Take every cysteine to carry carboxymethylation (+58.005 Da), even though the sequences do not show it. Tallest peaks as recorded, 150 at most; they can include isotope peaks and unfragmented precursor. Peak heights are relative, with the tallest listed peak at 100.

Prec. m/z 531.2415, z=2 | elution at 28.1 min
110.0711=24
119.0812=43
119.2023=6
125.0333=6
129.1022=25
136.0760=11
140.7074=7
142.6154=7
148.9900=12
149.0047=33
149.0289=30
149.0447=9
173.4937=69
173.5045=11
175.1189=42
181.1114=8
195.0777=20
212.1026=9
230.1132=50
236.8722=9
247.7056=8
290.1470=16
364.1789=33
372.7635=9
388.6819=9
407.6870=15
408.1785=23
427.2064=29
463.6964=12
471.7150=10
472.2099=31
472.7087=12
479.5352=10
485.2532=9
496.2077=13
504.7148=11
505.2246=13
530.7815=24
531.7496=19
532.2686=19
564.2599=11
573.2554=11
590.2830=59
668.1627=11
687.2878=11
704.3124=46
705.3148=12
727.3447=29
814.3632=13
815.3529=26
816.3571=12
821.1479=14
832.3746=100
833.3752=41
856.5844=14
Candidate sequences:
1. TQQNYHDR (very high, 99%)
PTMs: none | Elemental formula: C43H64N16O16 | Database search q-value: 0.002 | Precursor neutral mass: 1060.468 Da | Termini: one end was not made by the enzyme
Assignments:
110.0711  immonium H
136.0760  immonium Y
175.1189  y(1)
212.1026  b(2)-H2O
230.1132  b(2)
290.1470  y(2)
407.6870  y(6)-H2O²⁺
408.1785  y(6)-NH3²⁺
427.2064  y(3)
471.7150  y(7)-H2O²⁺
472.2099  b(4)
687.2878  y(5)-NH3
704.3124  y(5)
705.3148  y(5) isotope
814.3632  y(6)-H2O
815.3529  y(6)-NH3
816.3571  y(6)-NH3 isotope
832.3746  y(6)
833.3752  y(6) isotope

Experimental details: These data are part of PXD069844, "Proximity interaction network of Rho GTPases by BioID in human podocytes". Biological source: Homo sapiens. Sample details: material: immortalized podocytes, streptavidin pulldown. Proteins were subjected to digestion with trypsin. Measured on Orbitrap Fusion.